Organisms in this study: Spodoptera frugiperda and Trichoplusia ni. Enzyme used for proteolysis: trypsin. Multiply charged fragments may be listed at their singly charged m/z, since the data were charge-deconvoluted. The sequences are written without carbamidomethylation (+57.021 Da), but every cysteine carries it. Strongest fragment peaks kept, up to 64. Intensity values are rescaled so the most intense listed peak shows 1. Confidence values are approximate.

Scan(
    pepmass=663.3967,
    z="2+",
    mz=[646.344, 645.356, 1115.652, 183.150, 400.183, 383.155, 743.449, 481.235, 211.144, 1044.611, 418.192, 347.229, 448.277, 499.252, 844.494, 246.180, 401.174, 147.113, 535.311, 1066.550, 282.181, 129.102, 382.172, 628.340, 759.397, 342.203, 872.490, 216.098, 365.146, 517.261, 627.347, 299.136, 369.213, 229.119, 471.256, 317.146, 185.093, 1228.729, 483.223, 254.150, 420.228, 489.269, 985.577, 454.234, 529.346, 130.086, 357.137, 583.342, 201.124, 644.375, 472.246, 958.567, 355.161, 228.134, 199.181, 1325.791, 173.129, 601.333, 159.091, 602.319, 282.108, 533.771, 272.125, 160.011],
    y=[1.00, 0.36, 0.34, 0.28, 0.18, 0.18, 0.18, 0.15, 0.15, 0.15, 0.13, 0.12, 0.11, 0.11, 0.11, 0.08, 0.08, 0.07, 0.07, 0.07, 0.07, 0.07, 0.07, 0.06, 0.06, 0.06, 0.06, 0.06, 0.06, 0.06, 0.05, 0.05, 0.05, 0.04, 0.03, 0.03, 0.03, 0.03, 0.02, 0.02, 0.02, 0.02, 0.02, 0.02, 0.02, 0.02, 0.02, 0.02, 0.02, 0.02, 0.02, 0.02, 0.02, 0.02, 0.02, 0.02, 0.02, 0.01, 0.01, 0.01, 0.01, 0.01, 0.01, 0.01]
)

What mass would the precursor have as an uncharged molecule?
Neutral mass = 2 × (m/z − 1.00728) = 1324.779 Da.

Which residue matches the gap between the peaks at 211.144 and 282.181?
Here the gap is 71.037, a match for alanine (A) with its residue mass of 71.037.

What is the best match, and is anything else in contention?
PLASLTPLIMAAK
Certainty: 0.99

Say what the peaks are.
129.102,y1-H2O
130.086,y1-NH3
147.113,y1
183.150,a2
201.124,y2-NH3
211.144,b2
282.181,b3
369.213,b4
420.228,y4
583.342,b6
743.449,y7
844.494,y8
1044.611,y10
1115.652,y11
1228.729,y12
1325.791,p

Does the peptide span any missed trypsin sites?
None were missed.